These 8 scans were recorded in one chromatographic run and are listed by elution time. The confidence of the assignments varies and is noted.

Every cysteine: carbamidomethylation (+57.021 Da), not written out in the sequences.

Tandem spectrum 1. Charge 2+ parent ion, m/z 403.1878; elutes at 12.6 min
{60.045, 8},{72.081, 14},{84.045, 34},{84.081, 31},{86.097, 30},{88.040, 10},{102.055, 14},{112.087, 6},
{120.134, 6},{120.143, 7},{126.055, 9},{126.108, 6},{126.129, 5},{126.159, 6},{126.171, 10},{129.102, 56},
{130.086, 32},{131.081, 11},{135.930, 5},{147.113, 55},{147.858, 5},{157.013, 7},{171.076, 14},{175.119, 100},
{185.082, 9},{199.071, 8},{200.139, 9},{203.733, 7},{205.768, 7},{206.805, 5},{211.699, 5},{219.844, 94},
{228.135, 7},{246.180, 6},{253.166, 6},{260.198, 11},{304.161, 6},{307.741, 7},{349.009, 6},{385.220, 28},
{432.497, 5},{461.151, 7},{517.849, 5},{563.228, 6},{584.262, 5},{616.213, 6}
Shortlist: not identified

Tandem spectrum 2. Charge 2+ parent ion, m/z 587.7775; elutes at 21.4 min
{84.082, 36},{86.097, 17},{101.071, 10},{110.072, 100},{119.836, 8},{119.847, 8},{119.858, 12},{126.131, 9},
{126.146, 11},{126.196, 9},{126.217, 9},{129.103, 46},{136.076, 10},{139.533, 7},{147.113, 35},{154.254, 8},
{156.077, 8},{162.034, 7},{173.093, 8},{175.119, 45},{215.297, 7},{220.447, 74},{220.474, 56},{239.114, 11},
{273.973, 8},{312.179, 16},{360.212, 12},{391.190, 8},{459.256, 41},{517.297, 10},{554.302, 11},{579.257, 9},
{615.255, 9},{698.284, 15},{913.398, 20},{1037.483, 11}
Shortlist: {"HTDNFTPSQK": 0.85}
Modifications: none; Elemental formula: C50H75N15O18; Monoisotopic mass: 1173.5415 Da; Backbone bonds with an ion: 5 of 9; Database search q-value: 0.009
Fragment matches: 110.072 immonium H, 129.103 y1-H2O, 459.256 y4, 84.082 immonium K-NH3, 147.113 y1, 698.284 b6-H2O, 239.114 b2, 1037.483 y9, 101.071 immonium Q, 615.255 b5, 579.257 p-NH3^2

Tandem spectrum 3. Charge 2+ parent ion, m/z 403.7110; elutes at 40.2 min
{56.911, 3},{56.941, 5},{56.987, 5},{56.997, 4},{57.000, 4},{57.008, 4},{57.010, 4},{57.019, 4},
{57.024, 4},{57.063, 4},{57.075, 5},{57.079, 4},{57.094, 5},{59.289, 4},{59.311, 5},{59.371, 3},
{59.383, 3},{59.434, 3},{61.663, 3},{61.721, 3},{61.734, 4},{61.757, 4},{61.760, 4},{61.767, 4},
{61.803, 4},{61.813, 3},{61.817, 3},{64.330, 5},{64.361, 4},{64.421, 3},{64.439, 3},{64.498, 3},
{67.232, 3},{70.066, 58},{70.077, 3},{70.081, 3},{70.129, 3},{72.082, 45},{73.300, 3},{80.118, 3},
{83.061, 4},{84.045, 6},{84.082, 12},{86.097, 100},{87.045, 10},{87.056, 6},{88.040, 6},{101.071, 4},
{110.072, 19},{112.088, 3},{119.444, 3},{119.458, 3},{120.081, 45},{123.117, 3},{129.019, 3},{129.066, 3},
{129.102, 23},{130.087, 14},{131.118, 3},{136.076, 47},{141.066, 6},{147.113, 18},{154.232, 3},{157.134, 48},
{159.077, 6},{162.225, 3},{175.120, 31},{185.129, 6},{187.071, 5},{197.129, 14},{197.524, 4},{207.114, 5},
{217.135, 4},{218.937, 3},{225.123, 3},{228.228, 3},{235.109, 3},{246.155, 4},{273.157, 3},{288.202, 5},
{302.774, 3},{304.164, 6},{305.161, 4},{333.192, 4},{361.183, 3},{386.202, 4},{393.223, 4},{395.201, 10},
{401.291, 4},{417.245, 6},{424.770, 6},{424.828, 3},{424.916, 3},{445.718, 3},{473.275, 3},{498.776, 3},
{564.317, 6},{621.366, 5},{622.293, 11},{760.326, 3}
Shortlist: no reliable match

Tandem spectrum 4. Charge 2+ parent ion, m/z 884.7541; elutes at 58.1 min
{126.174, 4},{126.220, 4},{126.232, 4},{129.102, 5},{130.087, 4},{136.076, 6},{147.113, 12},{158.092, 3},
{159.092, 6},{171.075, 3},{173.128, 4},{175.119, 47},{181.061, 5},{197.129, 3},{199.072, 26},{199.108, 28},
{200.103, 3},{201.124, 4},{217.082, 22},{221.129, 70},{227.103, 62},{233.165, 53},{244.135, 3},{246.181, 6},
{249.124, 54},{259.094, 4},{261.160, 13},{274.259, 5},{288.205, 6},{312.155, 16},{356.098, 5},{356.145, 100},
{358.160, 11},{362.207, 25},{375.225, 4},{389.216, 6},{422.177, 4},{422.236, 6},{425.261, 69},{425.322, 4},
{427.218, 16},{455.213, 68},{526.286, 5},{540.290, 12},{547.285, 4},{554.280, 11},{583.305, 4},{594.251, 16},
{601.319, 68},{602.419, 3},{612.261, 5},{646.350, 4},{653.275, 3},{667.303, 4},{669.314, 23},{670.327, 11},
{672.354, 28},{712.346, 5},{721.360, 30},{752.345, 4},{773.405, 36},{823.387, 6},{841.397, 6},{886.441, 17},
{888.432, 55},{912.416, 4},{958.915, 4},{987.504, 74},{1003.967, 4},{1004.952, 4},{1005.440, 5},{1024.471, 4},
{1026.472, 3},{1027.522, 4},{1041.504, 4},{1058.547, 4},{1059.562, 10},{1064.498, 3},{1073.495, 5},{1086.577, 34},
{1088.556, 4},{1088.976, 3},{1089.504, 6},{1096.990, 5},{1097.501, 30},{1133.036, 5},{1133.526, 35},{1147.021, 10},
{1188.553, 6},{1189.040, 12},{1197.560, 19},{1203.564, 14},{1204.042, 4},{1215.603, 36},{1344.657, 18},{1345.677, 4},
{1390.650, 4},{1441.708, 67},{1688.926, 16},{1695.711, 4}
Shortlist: no reliable match

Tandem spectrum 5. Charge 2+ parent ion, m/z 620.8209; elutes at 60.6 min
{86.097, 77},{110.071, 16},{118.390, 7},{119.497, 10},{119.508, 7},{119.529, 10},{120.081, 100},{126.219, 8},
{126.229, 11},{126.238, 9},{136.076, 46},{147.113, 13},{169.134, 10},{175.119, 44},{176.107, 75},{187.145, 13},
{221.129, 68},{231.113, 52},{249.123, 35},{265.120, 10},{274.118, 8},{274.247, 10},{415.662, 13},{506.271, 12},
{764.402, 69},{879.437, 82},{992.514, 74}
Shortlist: {"FTLDTNNFIR": 0.85}
Modifications: none; Elemental formula: C56H85N15O17; Monoisotopic mass: 1239.6248 Da; Backbone bonds with an ion: 4 of 9; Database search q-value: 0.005
Fragment matches: 120.081 immonium F, 879.437 y7, 86.097 immonium L/I, 992.514 y8, 764.402 y6, 221.129 a2, 231.113 b2-H2O, 175.119 y1, 249.123 b2

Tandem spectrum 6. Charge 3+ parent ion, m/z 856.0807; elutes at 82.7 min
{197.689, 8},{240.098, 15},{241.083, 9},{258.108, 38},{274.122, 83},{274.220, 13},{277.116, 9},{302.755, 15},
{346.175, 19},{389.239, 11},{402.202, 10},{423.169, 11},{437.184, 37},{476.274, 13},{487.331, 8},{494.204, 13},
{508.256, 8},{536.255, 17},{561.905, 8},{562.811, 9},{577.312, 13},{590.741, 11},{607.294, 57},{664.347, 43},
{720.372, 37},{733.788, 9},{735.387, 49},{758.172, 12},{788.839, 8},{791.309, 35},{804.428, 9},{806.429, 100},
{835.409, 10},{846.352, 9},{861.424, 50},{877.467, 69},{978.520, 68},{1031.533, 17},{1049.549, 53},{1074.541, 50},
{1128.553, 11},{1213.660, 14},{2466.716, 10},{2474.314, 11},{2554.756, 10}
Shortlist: unknown
Some peaks fit a peptide that may have been co-isolated: LCYVALDFEQEM(ox)ATAAASTSLEK (3+, m/z 855.41): 274.122 b2, 389.239 y3, 437.184 b3, 476.274 y4, 536.255 b4, 607.294 b5, 664.347 y6, 720.372 b6, 735.387 y7, 806.429 y8, 877.467 y9, 1049.549 y11

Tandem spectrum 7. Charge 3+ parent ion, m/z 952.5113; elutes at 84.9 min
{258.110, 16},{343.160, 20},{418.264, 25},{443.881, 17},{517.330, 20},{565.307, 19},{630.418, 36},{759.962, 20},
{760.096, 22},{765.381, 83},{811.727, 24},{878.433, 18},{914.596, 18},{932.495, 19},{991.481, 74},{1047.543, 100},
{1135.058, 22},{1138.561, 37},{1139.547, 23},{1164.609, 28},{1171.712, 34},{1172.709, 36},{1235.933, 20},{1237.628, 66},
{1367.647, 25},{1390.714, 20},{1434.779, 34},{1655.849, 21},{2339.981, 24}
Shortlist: no reliable match

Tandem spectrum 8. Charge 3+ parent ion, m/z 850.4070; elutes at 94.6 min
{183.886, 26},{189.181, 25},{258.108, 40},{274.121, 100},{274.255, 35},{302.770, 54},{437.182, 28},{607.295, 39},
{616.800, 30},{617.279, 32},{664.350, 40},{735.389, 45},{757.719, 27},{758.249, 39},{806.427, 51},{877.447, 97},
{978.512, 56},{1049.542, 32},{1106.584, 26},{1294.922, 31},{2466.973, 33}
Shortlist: no confident match

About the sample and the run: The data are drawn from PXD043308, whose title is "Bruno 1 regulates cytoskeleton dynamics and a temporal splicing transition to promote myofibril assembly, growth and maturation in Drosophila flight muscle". Sample species: Drosophila melanogaster. Experimental condition: material: flight muscle. Peptides were produced with trypsin as the protease. Fragment spectra were generated by HCD and measured on Q Exactive HF.